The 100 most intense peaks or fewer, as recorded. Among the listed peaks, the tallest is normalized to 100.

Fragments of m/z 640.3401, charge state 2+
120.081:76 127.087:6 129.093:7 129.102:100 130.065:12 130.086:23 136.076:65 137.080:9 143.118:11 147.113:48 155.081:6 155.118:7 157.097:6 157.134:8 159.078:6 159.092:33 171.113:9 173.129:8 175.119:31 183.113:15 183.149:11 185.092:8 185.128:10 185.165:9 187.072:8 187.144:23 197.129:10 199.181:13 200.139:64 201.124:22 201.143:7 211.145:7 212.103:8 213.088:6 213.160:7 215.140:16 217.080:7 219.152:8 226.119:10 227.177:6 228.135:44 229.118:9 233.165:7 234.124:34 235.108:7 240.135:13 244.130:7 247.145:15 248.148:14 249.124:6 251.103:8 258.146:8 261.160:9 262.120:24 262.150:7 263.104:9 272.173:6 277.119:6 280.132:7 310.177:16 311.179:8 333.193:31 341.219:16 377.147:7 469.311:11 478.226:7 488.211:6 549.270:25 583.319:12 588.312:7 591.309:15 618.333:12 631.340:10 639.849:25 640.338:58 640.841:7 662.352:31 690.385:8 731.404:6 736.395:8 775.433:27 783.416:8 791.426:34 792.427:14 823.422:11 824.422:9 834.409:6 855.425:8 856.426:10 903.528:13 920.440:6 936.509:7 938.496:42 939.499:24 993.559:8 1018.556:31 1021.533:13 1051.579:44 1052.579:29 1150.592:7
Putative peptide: NFDKIISEWK
Assignment confidence: 50%
Other possibilities: NFDKILSEWK (50%)
Neutral mass: 1278.666 Da
Ion assignments, assuming the first: Imm-F at 120.08, y1-H2O at 129.10, y1-NH3 at 130.09, y1 at 147.11, Imm-W at 159.09, a2 at 234.12, b2 at 262.12, y2 at 333.19, b3 at 377.15, b4-NH3 at 488.21, y4 at 549.27, y9++ at 583.32, b5 at 618.33, prec-H2O++ at 631.34, prec++ at 640.34, prec++ M+1 at 640.84, y5 at 662.35, b6 at 731.40, y6 at 775.43, y7 at 903.53, y8 at 1018.56

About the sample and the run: Digestion protease: trypsin. The instrument in this experiment was Orbitrap Fusion Lumos.